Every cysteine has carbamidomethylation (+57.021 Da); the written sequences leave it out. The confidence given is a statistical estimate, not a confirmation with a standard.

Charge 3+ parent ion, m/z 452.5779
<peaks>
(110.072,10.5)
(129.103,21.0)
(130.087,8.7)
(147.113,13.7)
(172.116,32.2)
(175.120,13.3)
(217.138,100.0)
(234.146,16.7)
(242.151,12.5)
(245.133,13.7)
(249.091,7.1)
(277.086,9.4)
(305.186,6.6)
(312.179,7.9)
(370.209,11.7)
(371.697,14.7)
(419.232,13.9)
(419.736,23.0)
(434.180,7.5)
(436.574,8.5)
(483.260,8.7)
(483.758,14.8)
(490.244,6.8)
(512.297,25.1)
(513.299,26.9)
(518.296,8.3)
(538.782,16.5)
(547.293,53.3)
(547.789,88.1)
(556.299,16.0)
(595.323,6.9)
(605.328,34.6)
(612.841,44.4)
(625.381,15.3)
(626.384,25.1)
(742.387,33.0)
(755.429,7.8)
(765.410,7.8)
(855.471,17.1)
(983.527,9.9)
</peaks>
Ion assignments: 110.072 [immonium H]; 129.103 [y1-18]; 130.087 [y1-17]; 147.113 [y1]; 217.138 [a2]; 234.146 [y2]; 242.151 [internal LQ]; 245.133 [b2]; 305.186 [y3]; 370.209 [internal LQQ]; 371.697 [y7^2+]; 483.260 [y9-18^2+]; 483.758 [y9-17^2+]; 518.296 [y5]; 547.293 [y10-18^2+]; 547.789 [y10-17^2+]; 556.299 [y10^2+]; 605.328 [y6]; 612.841 [y11^2+]; 742.387 [y7]; 855.471 [y8]; 983.527 [y9]
Match: MLQQLHSVNASK
Conf.: near certain, 99%
Mods: none | Bond coverage: 10 of 11 | Precursor neutral mass: 1354.712 Da

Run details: Source organism: Homo sapiens. Note that fragmentation was by HCD.